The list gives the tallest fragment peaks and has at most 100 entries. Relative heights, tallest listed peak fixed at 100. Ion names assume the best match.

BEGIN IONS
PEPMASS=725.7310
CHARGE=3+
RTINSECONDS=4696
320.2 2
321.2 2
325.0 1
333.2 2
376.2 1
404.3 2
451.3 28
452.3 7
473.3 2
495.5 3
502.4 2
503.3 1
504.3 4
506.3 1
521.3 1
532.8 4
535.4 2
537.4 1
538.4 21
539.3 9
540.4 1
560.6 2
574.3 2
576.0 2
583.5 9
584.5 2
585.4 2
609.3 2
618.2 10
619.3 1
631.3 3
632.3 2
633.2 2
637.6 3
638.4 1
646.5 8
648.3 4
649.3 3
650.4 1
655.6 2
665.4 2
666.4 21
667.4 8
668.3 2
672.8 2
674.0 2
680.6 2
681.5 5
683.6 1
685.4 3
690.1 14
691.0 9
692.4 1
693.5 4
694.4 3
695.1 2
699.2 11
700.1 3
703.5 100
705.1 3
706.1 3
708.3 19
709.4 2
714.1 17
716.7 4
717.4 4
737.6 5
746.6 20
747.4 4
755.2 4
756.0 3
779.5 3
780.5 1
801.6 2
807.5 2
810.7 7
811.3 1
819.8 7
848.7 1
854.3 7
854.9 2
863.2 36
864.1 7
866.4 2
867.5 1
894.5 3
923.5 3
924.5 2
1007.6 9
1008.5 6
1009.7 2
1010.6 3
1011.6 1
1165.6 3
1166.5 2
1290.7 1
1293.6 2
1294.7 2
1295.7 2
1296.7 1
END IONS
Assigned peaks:
451.3: y1 +K[TMTpro]
538.4: y2 +S
666.4: y3 +Q
779.5: y4 +L
923.5: y6 +GS
1010.6: y7 +S
504.3: b2 +[TMTpro]-AQ
807.5: b5 +STD
894.5: b6 +S
1007.6: b7 +L
532.8: b8^2+ +G
1165.6: b9 +T
583.5: b9^2+
699.2: b12^2+ +SGS
863.2: b15^2+ +LQS
618.2: b10-H2O^2+
646.5: b11-H2O^2+
690.1: b12-H2O^2+
746.6: b13-H2O^2+
452.3: y1 M+1
539.3: y2 M+1
667.4: y3 M+1
780.5: y4 M+1
924.5: y6 M+1
1008.5: b7 M+1
1011.6: y7 M+1
1166.5: b9 M+1
Candidate: [TMTpro]-AQSTDSLGTSGSLQSK[TMTpro]
How sure: secure
PTMs: a TMTpro tag on the N-terminus and a TMTpro tag on K16
Calculated monoisotopic mass: 2174.1676 Da
Error: +1.6 ppm
Share of listed intensity explained: 44%
Backbone bonds with an ion: 11 of 15
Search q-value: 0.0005
Protein: Rab GTPase-binding effector protein 1 (RABEP1, Q15276)
Species: Homo sapiens
Order taken from the database: A1-Q2, S3-D5, G11-S12

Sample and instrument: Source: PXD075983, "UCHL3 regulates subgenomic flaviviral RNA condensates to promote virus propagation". Sample origin: Homo sapiens. Sample details: strain: HEK293; material: streptavidin pulldown of cell lysate; extract: biotinylated proteins (BASU proximity labelling, streptavidin enrichment); mixed conditions: ZIKV sfRNA-BoxB or control RNA motif, Zika virus or mock infection. Digestion protease: trypsin. The measurements used Q Exactive HF as the mass spectrometer and CID for fragmentation. Expect fragment mass errors of up to 0.5 m/z.